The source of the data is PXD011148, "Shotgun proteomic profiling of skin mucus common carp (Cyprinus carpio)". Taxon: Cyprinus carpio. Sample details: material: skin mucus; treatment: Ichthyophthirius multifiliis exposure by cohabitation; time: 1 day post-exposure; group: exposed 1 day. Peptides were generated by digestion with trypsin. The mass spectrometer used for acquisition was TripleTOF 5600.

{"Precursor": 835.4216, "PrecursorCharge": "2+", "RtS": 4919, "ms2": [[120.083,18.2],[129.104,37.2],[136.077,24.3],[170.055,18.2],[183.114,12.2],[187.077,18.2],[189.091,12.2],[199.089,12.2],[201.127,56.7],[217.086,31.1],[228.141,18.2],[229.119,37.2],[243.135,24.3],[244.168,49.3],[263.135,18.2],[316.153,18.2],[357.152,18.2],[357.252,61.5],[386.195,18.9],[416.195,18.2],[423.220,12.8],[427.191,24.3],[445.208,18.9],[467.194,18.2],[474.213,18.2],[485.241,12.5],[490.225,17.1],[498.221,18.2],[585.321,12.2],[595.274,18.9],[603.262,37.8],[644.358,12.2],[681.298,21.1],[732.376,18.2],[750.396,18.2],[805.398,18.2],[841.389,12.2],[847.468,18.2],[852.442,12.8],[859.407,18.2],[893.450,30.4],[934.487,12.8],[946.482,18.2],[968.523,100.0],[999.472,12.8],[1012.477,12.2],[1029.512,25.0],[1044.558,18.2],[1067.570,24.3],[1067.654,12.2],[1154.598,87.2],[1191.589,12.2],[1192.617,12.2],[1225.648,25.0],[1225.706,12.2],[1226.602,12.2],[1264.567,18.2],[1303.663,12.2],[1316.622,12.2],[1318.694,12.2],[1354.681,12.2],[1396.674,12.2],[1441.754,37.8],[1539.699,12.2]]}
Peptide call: DISEASVFDSYVLPK (99%)
Molecular formula: C76H116N16O26
Calculated mass: 1668.8247 Da
Cleavages seen: 8 of 14
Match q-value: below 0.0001
Observed mass: 1668.829 Da
Annotation: 120.08 [imm F], 129.10 [y1-H2O], 136.08 [imm Y], 201.13 [a2], 229.12 [b2], 244.17 [y2], 316.15 [b3], 357.25 [y3], 427.19 [b4-H2O], 498.22 [b5-H2O], 603.26 [b6], 968.52 [y8], 1067.57 [y9], 1154.60 [y10], 1225.65 [y11], 1354.68 [y12]